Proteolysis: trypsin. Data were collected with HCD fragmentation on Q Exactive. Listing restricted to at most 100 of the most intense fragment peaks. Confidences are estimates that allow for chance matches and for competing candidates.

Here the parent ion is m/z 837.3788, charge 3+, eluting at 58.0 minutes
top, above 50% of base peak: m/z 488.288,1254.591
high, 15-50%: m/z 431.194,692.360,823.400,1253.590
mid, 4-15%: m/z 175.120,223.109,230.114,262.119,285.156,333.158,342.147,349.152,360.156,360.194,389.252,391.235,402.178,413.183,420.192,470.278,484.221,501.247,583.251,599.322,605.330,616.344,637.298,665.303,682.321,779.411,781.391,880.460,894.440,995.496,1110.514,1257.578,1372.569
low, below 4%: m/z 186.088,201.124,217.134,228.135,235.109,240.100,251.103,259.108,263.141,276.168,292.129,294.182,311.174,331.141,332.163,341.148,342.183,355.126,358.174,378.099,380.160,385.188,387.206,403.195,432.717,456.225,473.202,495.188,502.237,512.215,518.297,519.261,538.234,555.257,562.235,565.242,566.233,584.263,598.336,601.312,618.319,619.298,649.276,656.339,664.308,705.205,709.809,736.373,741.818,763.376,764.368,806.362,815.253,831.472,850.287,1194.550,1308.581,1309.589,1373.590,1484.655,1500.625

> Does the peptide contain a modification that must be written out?
Yes, it bears oxidation on M12.

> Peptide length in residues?
The peptide is 21 residues long.

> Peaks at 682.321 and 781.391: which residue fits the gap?
Gap of 99.070 observed, consistent with residue mass 99.068 for valine (V).

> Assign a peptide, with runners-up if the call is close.
YSFNAVVTQQDM[Oxidation]DDTYQPPFK
Confidence: high

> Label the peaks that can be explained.
488.29: y4
1254.59: b11 isotope
1253.59: b11
391.24: y3
880.46: y7
470.28: y4-H2O
1110.51: y9
779.41: y6
599.32: y5-NH3
420.19: int(SFNA)
583.25: b5
285.16: int(NAV)
682.32: b6
781.39: b7
333.16: int(FNA)
223.11: a2
1372.57: y11
349.15: int(SFN)
616.34: y5
484.22: a4
294.18: y2
380.16: b3-H2O
1309.59: y11-CH4SO isotope
664.31: b6-H2O
1308.58: y11-CH4SO
565.24: b5-H2O
512.22: b4
251.10: b2
741.82: y12-H2O^2+
1500.63: y12
764.37: b7-NH3
473.20: int(TQQD)
342.18: int(PPF)
378.10: int(DM[Oxidation]D)
358.17: int(TQQ)
763.38: b7-H2O
555.26: a5
495.19: b4-NH3
331.14: int(SFN-H2O)

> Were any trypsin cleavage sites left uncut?
None present.

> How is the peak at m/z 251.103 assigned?
You are looking at b2 at m/z 251.103, which corresponds to the first 2 residues (YS), charge 1+.

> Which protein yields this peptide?
Beta-D-xylosidase 4 (BXL4, Q9FLG1, Arabidopsis thaliana), residues 241 to 261; number of other genes with the same peptide: 3.